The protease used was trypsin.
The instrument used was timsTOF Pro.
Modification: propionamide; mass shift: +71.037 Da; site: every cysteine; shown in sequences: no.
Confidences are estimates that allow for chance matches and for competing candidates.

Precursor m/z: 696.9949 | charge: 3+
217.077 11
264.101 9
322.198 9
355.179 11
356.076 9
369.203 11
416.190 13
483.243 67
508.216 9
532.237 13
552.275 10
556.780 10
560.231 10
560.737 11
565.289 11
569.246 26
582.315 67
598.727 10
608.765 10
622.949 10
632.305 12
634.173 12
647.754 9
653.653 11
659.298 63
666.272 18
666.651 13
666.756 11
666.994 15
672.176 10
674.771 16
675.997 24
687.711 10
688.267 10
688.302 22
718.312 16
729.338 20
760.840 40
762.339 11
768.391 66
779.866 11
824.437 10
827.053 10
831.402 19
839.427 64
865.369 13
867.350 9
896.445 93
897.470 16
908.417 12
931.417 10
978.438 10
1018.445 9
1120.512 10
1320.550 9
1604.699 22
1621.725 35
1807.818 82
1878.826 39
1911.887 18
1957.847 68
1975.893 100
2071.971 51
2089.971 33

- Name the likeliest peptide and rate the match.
  1. IPAWTFDM(+15.99)NTGAWVNHGR, probability 99%

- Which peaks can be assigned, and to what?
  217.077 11 ?
264.101 9 ?
322.198 9 ?
355.179 11 int PAW
356.076 9 ?
369.203 11 y3
416.190 13 int TGAW
483.243 67 y4
508.216 9 ?
532.237 13 ?
552.275 10 ?
556.780 10 ?
560.231 10 ?
560.737 11 ?
565.289 11 y5-NH3
569.246 26 ?
582.315 67 y5
598.727 10 ?
608.765 10 ?
622.949 10 ?
632.305 12 ?
634.173 12 ?
647.754 9 ?
653.653 11 ?
659.298 63 y17+++
666.272 18 ?
666.651 13 ?
666.756 11 ?
666.994 15 ?
672.176 10 ?
674.771 16 ?
675.997 24 ?
687.711 10 ?
688.267 10 ?
688.302 22 ?
718.312 16 ?
729.338 20 ?
760.840 40 y13++
762.339 11 ?
768.391 66 y6
779.866 11 ?
824.437 10 ?
827.053 10 ?
831.402 19 b7
839.427 64 y7
865.369 13 ?
867.350 9 ?
896.445 93 y8
897.470 16 ?
908.417 12 ?
931.417 10 y16-NH3++
978.438 10 b8
1018.445 9 ?
1120.512 10 ?
1320.550 9 ?
1604.699 22 y14-NH3
1621.725 35 y14
1807.818 82 y15
1878.826 39 y16
1911.887 18 y17-CH4SO
1957.847 68 y17-H2O
1975.893 100 y17
2071.971 51 ?
2089.971 33 ?